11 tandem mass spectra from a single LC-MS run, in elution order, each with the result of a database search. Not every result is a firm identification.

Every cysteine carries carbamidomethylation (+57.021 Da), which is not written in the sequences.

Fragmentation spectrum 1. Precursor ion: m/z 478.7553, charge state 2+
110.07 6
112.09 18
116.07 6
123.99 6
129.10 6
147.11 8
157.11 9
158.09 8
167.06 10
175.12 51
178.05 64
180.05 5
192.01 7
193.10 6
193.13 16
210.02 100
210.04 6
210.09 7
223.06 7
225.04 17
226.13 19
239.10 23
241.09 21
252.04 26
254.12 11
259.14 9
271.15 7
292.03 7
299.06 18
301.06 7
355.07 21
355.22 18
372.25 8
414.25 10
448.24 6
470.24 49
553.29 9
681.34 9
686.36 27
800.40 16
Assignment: RNPNAQTR (confidence 95%)
Monoisotopic mass: 955.4948 Da | Bond coverage: 5 of 7 | Residues whose order the peaks leave open: P3-A5
Interpreted peaks: 112.09 imm R-NH3, 157.11 y1-H2O, 158.09 y1-NH3, 175.12 y1, 254.12 b2-NH3, 259.14 y2-NH3, 271.15 b2, 470.24 parent-NH3++, 553.29 b5, 681.34 b6, 686.36 y6, 800.40 y7

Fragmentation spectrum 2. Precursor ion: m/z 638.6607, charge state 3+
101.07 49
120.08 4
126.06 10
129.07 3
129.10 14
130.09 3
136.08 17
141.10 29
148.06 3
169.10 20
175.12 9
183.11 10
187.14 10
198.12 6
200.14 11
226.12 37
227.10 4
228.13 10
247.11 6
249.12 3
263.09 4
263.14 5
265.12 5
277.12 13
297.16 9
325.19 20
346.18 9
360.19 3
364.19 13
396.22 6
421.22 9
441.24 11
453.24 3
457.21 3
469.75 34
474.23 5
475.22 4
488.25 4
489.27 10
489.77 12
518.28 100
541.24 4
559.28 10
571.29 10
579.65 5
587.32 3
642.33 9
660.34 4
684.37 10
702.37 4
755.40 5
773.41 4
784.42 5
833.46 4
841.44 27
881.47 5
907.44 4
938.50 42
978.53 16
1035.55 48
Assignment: no reliable match

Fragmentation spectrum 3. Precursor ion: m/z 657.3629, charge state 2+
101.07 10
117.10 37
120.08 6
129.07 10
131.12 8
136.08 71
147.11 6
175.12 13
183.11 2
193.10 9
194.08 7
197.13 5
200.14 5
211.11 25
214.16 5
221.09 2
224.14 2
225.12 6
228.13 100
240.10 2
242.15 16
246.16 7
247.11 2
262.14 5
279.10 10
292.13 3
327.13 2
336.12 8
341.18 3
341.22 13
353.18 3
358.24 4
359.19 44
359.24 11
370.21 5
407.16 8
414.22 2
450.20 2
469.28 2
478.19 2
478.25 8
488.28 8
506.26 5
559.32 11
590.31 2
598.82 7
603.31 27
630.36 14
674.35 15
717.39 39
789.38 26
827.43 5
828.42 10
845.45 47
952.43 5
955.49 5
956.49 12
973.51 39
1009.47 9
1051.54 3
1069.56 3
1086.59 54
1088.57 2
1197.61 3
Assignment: unidentified

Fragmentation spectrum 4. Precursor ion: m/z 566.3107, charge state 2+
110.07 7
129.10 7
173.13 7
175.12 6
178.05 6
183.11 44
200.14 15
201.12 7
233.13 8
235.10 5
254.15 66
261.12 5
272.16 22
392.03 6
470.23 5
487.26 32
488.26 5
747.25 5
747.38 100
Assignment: LSALPYPGTGR (confidence 85%)
Monoisotopic mass: 1130.6084 Da | Bond coverage: 5 of 10 | Residues whose order the peaks leave open: L1-S2, P5-Y6, P7-G10
Interpreted peaks: 173.13 a2, 175.12 y1, 183.11 b2-H2O, 201.12 b2, 233.13 int(PY-CO), 254.15 b3-H2O, 261.12 int(PY), 272.16 b3, 470.23 y5-NH3, 487.26 y5, 747.38 y7

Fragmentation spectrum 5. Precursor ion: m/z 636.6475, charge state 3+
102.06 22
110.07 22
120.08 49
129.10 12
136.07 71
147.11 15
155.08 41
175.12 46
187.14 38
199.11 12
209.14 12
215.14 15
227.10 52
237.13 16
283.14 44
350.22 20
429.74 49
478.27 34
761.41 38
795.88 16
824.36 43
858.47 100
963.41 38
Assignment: HVIQCEGPEPGDSLTLR (confidence 90%)
Monoisotopic mass: 1906.9207 Da | Bond coverage: 6 of 16 | Residues whose order the peaks leave open: H1-V2, C5-E9, G11-L16
Interpreted peaks: 102.06 imm E, 110.07 imm H, 155.08 int(GP), 175.12 y1, 187.14 int(LT-CO), 199.11 int(PE-CO), 209.14 a2, 215.14 int(LT), 227.10 int(PE), 237.13 b2, 350.22 b3, 429.74 y8++, 478.27 b4, 761.41 y7, 858.47 y8

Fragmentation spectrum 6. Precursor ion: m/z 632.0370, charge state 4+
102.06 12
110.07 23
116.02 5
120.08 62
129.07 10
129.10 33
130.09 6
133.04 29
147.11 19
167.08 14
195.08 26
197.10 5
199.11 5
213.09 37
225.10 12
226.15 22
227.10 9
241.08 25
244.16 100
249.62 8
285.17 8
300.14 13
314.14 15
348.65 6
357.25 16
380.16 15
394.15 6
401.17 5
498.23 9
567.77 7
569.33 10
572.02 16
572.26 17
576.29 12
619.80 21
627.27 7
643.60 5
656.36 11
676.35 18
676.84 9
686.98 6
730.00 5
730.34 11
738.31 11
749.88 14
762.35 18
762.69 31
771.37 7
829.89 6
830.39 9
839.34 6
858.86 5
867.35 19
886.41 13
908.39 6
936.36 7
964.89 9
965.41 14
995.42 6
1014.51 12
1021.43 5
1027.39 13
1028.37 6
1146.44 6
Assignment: no peptide assigned

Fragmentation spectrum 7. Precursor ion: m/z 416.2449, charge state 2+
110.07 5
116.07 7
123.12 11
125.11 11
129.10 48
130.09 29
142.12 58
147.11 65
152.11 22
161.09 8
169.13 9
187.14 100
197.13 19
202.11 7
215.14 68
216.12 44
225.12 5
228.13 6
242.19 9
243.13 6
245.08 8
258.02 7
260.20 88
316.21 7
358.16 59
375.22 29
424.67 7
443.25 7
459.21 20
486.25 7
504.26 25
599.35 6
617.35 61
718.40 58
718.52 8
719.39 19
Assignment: LTLEDLK (confidence 65%); or LTIEDLK (confidence 30%)
Mass alone cannot separate the I and L versions.
Interpreted peaks, assuming the first: 129.10 y1-H2O, 130.09 y1-NH3, 147.11 y1, 187.14 a2, 197.13 b2-H2O, 215.14 b2, 225.12 int(LE-H2O), 242.19 y2-H2O, 243.13 int(LE), 245.08 int(ED), 260.20 y2, 358.16 int(LED), 375.22 y3, 459.21 int(TLED), 486.25 y4-H2O, 504.26 y4, 599.35 y5-H2O, 617.35 y5, 718.40 y6

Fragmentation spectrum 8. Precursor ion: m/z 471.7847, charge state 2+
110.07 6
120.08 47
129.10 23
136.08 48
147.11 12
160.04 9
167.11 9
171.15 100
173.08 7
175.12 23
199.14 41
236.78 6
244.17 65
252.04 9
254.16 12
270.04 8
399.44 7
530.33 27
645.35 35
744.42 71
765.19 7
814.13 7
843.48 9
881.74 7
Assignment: VVVDELIR (confidence 90%)
Monoisotopic mass: 941.5546 Da | Bond coverage: 5 of 7 | Residues whose order the peaks leave open: E5-I7
Interpreted peaks: 171.15 a2, 175.12 y1, 199.14 b2, 530.33 y4, 645.35 y5, 744.42 y6, 843.48 y7

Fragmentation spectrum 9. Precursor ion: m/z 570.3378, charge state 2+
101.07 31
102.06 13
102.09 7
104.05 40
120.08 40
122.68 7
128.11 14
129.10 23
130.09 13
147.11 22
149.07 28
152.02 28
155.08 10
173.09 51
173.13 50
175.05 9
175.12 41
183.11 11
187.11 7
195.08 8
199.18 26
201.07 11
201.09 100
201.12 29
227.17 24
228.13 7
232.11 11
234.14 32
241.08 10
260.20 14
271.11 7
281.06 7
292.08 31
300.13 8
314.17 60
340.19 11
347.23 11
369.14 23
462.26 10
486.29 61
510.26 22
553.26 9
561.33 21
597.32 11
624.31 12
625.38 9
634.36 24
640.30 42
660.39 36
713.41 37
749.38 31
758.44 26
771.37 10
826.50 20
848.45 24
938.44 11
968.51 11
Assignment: not identified

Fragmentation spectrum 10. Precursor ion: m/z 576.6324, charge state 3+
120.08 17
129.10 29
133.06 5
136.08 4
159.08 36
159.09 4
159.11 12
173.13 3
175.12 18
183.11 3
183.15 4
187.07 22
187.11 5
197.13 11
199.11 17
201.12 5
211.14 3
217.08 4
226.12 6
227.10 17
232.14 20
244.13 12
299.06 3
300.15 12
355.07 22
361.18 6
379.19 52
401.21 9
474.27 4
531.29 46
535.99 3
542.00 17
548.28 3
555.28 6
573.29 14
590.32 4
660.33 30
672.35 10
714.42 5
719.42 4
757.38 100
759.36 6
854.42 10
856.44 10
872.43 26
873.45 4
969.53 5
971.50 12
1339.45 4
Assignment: unknown

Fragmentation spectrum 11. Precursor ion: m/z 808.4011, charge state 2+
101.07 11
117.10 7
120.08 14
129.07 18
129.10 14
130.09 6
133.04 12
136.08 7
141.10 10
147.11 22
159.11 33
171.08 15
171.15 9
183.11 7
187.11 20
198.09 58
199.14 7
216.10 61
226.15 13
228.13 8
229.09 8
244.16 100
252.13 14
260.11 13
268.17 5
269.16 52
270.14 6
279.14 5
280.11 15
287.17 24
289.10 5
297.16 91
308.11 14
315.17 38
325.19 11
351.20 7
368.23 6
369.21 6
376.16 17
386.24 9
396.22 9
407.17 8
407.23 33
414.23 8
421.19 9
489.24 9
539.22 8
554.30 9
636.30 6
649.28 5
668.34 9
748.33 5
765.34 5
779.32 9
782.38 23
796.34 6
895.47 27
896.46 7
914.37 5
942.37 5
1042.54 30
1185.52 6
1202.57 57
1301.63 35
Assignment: no reliable match

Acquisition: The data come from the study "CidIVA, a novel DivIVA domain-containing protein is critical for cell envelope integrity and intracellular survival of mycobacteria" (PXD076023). Sample conditions: organism: Mycobacterium smegmatis; material: cell lysate immunoprecipitate; treatment: anti-FLAG pull-down; time: 12 h growth. The proteins were cleaved with trypsin. Acquired on orbitrap with HCD.